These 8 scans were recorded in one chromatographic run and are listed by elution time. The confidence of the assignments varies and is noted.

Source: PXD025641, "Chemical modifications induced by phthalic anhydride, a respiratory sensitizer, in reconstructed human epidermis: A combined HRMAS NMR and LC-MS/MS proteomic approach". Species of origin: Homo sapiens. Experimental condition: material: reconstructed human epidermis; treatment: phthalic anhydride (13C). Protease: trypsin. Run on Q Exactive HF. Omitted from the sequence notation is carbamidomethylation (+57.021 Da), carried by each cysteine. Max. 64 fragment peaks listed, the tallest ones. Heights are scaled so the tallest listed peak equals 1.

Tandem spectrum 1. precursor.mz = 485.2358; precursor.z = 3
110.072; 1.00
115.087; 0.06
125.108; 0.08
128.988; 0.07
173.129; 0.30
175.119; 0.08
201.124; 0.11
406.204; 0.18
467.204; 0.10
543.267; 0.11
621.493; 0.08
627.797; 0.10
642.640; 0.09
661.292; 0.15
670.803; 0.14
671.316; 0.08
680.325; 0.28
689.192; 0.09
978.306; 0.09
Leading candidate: LSGSASRN[+0.9840]HHGSSR
Confidence in the match: likely
Neutral mass: 1452.686 Da
Peaks accounted for:
110.072,imm(H)
173.129,a2
175.119,y1
201.124,b2
406.204,y4
543.267,y5
670.803,y13^2+
680.325,y6

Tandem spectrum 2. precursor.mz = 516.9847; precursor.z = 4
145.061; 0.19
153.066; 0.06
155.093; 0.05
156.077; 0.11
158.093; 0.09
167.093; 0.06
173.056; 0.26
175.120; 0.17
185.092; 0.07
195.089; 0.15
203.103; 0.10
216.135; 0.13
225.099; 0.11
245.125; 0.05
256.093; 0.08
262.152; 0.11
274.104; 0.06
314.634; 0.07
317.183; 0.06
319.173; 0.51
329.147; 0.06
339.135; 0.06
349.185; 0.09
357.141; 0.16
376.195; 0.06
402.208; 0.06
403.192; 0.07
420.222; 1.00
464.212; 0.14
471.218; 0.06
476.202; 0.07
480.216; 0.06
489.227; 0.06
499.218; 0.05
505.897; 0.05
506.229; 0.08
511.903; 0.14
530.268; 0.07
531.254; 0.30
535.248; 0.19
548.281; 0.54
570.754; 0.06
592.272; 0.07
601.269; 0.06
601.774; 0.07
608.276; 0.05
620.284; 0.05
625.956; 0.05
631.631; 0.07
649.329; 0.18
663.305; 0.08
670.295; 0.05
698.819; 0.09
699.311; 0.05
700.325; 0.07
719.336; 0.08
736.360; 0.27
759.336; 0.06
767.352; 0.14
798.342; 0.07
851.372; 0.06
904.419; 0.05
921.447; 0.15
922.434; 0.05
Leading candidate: GDTTR[+0.9840]HGHSGHGQSTQTGSR
Confidence in the match: very likely
Elemental formula: C79H125N33O33 | Intensity explained: 70% | Backbone bonds with an ion: 12 of 19 | Neutral mass: 2063.910 Da
Peaks accounted for:
145.061,a2
158.093,y1-NH3
167.093,int. HG-CO
173.056,b2
175.120,y1
185.092,int. TT-H2O
195.089,int. HG
203.103,int. TT
225.099,int. HS
245.125,y2-NH3
256.093,b3-H2O
262.152,y2
274.104,b3
319.173,y3
357.141,b4-H2O
402.208,y4-H2O
403.192,y4-NH3
420.222,y4
511.903,y15^3+
530.268,y5-H2O
531.254,y5-NH3
548.281,y5
631.631,y18^3+
649.329,y6
698.819,y14^2+
719.336,y7-NH3
736.360,y7
759.336,b15^2+
767.352,y15^2+
904.419,y9-NH3
921.447,y9

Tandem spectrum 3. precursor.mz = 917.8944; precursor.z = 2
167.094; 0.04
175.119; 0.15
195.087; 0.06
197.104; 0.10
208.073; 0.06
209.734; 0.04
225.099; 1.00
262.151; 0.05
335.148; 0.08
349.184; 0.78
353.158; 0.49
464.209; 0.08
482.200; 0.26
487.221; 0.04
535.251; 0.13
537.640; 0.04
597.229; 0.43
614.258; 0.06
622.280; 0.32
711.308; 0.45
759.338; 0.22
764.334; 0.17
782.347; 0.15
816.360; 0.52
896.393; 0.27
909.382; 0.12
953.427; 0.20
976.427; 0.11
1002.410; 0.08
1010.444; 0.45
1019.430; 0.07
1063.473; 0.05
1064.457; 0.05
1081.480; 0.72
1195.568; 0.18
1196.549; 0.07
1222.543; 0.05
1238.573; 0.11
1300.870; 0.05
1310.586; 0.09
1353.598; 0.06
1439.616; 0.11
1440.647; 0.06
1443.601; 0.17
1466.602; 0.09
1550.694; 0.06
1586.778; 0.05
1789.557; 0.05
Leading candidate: SHQEDR[+0.9840]AGHGHSADSSR
Confidence in the match: very likely
Elemental formula: C70H107N29O30 | Intensity explained: 73% | Backbone bonds with an ion: 15 of 16 | Neutral mass: 1833.774 Da
Peaks accounted for:
167.094,int. GH-CO
175.119,y1
195.087,int. GH
197.104,a2
225.099,b2
262.151,y2
335.148,b3-H2O
349.184,y3
353.158,b3
464.209,y4
482.200,b4
535.251,y5
597.229,b5
622.280,y6
759.338,y7
816.360,y8
909.382,parent-NH3^2+
953.427,y9
1002.410,b9-NH3
1010.444,y10
1019.430,b9
1063.473,y11-H2O
1064.457,y11-NH3
1081.480,y11
1238.573,y12
1353.598,y13

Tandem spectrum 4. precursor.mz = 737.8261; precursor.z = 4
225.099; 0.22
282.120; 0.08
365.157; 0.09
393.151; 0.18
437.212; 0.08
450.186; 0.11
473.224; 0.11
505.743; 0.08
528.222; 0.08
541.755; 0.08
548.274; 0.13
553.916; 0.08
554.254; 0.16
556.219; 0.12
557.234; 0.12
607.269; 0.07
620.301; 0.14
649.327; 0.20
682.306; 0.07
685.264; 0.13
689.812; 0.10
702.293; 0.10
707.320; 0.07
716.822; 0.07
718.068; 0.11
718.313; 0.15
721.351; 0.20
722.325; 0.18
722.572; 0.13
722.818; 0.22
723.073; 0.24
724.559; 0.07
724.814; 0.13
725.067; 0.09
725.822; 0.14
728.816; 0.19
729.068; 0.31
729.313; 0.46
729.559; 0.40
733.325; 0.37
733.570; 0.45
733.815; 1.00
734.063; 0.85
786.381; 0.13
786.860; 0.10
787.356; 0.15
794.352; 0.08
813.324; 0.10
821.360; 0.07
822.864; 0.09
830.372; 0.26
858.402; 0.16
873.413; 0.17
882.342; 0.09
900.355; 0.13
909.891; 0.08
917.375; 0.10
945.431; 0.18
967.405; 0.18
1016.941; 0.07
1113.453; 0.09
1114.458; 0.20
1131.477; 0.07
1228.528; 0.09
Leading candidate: no reliable match
Neutral mass: 2947.275 Da

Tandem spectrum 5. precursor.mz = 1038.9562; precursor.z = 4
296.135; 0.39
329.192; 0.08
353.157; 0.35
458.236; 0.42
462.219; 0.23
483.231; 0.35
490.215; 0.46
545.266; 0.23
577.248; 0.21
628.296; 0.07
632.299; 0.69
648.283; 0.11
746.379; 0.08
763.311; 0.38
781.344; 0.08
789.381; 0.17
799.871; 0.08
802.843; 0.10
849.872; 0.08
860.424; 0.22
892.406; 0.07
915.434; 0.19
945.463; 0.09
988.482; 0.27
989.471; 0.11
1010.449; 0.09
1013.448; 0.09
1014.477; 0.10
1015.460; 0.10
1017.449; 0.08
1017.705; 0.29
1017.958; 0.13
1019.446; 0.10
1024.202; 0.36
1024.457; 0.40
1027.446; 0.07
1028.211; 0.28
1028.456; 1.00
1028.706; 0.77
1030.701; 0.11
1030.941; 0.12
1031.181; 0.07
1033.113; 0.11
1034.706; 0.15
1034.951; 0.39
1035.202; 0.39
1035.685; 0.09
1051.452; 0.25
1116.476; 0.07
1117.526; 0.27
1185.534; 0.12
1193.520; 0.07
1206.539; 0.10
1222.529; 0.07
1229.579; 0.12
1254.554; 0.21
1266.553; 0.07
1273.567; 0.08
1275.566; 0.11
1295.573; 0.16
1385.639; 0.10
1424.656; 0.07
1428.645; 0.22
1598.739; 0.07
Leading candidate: ASHGHSADSSRQSGTHHTESSSHGQAVSSHEQ[+0.9840]ARSSPGER isolated at M+1
Confidence in the match: very likely
Elemental formula: C162H251N63O67 | Intensity explained: 36% | Backbone bonds with an ion: 15 of 39 | Neutral mass: 4151.796 Da (M+1 peak)
Peaks accounted for:
296.135,b3
353.157,b4
458.236,y4
462.219,a5
490.215,b5
545.266,y5
577.248,b6
632.299,y6
648.283,b7
763.311,b8
799.871,y15^2+
988.482,y9
1116.476,b22^2+
1117.526,y10
1206.539,y23^2+
1266.553,y24-NH3^2+
1428.645,y13
1598.739,y15

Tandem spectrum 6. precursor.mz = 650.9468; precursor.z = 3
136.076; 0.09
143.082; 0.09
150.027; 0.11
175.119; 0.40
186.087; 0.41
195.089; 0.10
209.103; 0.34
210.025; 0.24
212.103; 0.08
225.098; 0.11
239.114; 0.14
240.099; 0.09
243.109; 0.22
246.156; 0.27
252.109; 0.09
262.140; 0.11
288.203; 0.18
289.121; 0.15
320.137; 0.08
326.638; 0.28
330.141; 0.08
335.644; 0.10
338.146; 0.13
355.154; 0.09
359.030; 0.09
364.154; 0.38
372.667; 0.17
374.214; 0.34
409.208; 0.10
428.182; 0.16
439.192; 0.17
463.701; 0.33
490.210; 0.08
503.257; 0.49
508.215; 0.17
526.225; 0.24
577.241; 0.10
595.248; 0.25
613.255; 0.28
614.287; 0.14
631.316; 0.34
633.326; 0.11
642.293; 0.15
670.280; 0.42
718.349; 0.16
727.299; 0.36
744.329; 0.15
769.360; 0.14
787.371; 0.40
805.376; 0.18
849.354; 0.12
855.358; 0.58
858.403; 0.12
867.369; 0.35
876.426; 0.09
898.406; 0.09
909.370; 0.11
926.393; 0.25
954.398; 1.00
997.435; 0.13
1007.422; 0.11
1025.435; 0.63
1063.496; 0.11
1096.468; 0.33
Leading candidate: HNCM[+15.9949]ENSICRNLNDR isolated at M+2
Confidence in the match: toss-up
Neutral mass: 1949.819 Da (M+2 peak)
Peaks accounted for:
175.119,y1
252.109,b2
614.287,y5-NH3
631.316,y5
849.354,y13^2+

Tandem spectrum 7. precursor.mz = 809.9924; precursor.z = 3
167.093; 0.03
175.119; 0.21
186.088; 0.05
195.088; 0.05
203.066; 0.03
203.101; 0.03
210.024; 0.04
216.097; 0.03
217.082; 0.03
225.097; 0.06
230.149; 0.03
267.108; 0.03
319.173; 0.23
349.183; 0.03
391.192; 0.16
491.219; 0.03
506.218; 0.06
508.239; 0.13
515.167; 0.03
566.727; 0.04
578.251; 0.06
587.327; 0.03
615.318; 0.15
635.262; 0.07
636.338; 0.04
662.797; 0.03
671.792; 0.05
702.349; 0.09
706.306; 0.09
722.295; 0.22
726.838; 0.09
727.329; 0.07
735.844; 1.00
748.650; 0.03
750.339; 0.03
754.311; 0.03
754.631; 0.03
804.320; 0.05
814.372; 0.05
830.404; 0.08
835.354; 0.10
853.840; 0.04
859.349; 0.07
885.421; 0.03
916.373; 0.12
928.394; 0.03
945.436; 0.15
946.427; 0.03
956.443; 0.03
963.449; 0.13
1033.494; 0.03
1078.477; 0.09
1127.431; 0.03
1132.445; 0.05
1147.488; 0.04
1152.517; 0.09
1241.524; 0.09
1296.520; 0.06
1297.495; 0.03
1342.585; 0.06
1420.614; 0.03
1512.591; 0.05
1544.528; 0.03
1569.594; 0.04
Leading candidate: unidentified
Neutral mass: 2426.955 Da

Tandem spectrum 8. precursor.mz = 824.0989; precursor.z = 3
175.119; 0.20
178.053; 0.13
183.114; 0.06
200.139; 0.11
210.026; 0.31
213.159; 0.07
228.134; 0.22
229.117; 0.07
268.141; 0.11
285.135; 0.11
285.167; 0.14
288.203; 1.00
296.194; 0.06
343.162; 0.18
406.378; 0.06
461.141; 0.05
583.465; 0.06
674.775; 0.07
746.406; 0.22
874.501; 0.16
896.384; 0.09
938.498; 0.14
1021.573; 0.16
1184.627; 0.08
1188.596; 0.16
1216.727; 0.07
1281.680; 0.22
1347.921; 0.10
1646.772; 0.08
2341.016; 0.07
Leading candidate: QRPAEIKDYSPYFKTIEDLR isolated at M+1
Confidence in the match: very likely
Elemental formula: C112H173N29O34 | Intensity explained: 58% | Backbone bonds with an ion: 9 of 19 | Neutral mass: 2469.275 Da (M+1 peak)
Peaks accounted for:
175.119,y1
229.117,int. DL
268.141,b2-NH3
285.167,b2
288.203,y2
746.406,y6
874.501,y7
938.498,b8
1021.573,y8
1184.627,y9
1188.596,b10
1281.680,y10